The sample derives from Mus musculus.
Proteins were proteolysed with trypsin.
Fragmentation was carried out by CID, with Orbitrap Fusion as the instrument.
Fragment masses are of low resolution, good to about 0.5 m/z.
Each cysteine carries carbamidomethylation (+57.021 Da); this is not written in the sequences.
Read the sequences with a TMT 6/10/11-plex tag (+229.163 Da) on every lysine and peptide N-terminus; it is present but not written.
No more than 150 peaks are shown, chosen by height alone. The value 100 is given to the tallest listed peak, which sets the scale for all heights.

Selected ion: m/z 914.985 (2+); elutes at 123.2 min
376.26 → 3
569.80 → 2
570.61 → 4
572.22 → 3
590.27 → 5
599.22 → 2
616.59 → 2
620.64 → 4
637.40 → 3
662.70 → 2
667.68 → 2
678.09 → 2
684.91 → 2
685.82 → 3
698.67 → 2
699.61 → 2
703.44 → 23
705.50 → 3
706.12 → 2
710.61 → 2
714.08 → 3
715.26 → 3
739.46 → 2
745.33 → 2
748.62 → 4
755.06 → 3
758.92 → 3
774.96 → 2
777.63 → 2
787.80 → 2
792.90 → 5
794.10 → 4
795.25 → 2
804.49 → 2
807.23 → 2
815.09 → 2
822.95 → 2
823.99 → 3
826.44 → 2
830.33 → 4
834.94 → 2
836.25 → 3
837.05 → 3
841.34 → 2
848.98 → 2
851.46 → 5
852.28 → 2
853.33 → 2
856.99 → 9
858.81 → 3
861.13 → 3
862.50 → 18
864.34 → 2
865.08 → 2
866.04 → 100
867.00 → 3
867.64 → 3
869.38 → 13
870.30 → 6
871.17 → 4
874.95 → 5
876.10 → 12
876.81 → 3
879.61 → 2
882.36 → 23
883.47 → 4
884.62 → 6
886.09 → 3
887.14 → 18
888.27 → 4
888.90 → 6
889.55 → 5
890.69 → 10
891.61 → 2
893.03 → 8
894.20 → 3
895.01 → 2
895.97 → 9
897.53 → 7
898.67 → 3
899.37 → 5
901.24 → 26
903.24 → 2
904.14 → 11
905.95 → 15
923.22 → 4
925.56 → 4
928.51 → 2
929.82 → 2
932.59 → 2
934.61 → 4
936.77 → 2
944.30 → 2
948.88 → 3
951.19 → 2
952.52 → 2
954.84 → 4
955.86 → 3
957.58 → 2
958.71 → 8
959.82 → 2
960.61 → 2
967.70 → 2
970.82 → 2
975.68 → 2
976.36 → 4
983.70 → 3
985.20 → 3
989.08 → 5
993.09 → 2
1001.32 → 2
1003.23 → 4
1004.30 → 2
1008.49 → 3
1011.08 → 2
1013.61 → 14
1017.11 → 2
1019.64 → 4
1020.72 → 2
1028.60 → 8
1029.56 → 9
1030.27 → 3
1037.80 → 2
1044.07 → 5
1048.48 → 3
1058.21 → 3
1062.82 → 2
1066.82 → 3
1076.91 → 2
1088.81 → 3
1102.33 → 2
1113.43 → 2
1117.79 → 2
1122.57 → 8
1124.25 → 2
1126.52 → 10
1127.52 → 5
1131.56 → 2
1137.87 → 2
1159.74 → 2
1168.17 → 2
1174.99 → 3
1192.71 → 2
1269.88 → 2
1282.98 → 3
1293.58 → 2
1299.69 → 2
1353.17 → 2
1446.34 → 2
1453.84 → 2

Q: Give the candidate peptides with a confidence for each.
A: TTGTLPS(+79.97)PQNFK
Probability correct: 0.99
Close rivals: nothing close

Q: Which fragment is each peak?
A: 376.26: y_1+, 590.27: b_4+, 637.40: y_3+, 703.44: b_5+, 862.50: y_5+, 866.04: p-H3PO4++, 869.38: b_7-H3PO4+, 870.30: b_7-H3PO4+ M+1, 905.95: p-H2O++, 1028.60: y_7-H3PO4+, 1029.56: y_6+, 1126.52: y_7+, 1127.52: y_7+ M+1, 1299.69: y_10-H3PO4+

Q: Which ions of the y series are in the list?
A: y1, y3, y5, y6 and y7.

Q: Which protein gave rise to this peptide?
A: MAGUK p55 subfamily member 3 (Mpp3, O88910), residues 301 to 312.

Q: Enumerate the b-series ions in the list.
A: b4 and b5.